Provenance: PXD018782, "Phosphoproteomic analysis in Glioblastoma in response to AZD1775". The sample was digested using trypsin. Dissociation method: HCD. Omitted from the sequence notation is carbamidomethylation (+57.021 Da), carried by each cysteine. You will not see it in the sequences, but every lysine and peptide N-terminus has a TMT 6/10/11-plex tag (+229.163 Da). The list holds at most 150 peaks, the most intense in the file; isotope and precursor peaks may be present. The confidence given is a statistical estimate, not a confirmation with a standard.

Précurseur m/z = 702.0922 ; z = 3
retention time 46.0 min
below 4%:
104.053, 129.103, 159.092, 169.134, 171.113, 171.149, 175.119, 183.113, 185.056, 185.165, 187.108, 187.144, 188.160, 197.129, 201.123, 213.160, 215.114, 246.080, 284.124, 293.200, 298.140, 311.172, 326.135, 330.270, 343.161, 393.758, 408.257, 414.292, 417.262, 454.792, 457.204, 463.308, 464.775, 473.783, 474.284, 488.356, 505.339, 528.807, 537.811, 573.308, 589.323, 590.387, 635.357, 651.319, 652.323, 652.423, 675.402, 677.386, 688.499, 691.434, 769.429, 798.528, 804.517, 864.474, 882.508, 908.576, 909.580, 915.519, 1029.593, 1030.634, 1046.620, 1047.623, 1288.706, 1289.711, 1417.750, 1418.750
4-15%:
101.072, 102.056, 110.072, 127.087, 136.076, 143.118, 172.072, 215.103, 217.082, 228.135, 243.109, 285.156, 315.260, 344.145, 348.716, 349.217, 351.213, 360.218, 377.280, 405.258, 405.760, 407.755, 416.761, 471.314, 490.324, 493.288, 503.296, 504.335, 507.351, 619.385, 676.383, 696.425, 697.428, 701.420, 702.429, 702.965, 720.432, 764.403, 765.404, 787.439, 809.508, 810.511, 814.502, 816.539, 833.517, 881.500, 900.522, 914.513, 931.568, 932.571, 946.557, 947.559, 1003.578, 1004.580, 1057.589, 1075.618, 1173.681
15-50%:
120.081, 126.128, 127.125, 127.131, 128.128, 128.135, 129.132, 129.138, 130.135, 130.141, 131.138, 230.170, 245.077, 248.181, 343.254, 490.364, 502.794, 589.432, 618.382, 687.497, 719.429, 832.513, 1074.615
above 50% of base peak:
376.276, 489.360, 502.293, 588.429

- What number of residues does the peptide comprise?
  Its length is 15 residues.

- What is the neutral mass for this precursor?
  With 1.00728 as the proton mass, (m/z − 1.00728) × 3 = 2103.255 Da.

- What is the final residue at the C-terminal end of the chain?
  Lysine (K)

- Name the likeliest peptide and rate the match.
  #1 IFQTLNGAVDEVVLK [90%]

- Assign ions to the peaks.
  [(101.072, "immonium Q"), (102.056, "immonium E"), (120.081, "immonium F"), (126.128, "reporter ion"), (127.125, "reporter ion"), (127.131, "reporter ion"), (128.128, "reporter ion"), (128.135, "reporter ion"), (129.132, "reporter ion"), (129.138, "reporter ion"), (130.135, "reporter ion"), (130.141, "reporter ion"), (131.138, "reporter ion"), (143.118, "internal-AV-CO"), (171.113, "internal-AV"), (172.072, "internal-NG"), (185.165, "internal-VL-CO"), (187.108, "internal-VD-CO"), (213.160, "internal-VL"), (215.103, "internal-VD"), (217.082, "internal-DE-CO"), (228.135, "internal-LN"), (230.170, "intact tag"), (243.109, "internal-NGA"), (245.077, "internal-DE"), (246.080, "internal-DE isotope"), (285.156, "internal-LNG"), (315.260, "a1"), (326.135, "internal-VDE-H2O"), (343.161, "internal-GAVD"), (343.254, "b1"), (344.145, "internal-VDE"), (376.276, "y1"), (377.280, "y1 isotope"), (489.360, "y2"), (490.324, "b2"), (490.364, "y2 isotope"), (588.429, "y3"), (589.432, "y3 isotope"), (590.387, "a3"), (618.382, "b3"), (619.385, "b3 isotope"), (687.497, "y4"), (688.499, "y4 isotope"), (691.434, "a4"), (719.429, "b4"), (720.432, "b4 isotope"), (798.528, "y5-H2O"), (804.517, "a5"), (814.502, "b5-H2O"), (816.539, "y5"), (832.513, "b5"), (833.517, "b5 isotope"), (881.500, "y14^2"), (931.568, "y6"), (932.571, "y6 isotope"), (946.557, "b6"), (947.559, "b6 isotope"), (1003.578, "b7"), (1004.580, "b7 isotope"), (1030.634, "y7"), (1046.620, "a8"), (1047.623, "a8 isotope"), (1057.589, "b8-NH3"), (1074.615, "b8"), (1075.618, "b8 isotope"), (1173.681, "b9"), (1288.706, "b10"), (1289.711, "b10 isotope"), (1417.750, "b11"), (1418.750, "b11 isotope")]
Apparently also in the isolation window: LAGPQLVQMFIGDGAK, charge 3, m/z 701.74; its peaks: b2 414.292, b3 471.314, y3 504.335, y5 676.383, b5 696.425, b6 809.508, b7 908.576